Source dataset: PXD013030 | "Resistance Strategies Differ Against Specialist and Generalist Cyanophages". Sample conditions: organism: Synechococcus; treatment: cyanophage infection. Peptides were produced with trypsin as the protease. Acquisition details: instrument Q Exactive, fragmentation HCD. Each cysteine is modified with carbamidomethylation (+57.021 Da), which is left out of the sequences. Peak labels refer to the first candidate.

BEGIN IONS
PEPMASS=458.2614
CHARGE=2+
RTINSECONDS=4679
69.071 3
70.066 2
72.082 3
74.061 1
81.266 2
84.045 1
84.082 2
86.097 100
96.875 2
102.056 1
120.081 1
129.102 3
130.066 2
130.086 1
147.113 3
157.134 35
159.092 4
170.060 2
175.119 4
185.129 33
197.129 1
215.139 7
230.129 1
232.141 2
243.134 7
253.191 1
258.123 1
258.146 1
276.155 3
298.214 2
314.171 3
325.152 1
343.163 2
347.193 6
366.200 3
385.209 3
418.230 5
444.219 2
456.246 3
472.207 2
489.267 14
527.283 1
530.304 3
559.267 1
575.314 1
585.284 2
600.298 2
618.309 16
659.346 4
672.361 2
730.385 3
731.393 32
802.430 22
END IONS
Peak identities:
- 84.045: immonium E-H2O
- 84.082: immonium K-NH3
- 86.097: immonium L/I
- 102.056: immonium E
- 129.102: y(1)-H2O
- 130.086: y(1)-NH3
- 147.113: y(1)
- 157.134: a(2)
- 185.129: b(2)
- 215.139: LE-CO internal
- 243.134: LE internal
- 258.146: y(2)-H2O
- 276.155: y(2)
- 298.214: b(3)
- 314.171: ALE internal
- 343.163: EAAA internal
- 347.193: y(3)
- 366.200: y(7) 2+
- 385.209: ALEA internal
- 418.230: y(4)
- 489.267: y(5)
- 600.298: y(6)-H2O
- 618.309: y(6)
- 731.393: y(7)
- 802.430: y(8)
Rank 1: IALEAAAEK
Assignment confidence: 99%
Formula: C40H70N10O14
Explained intensity: 84%
Bond coverage: 8 of 8
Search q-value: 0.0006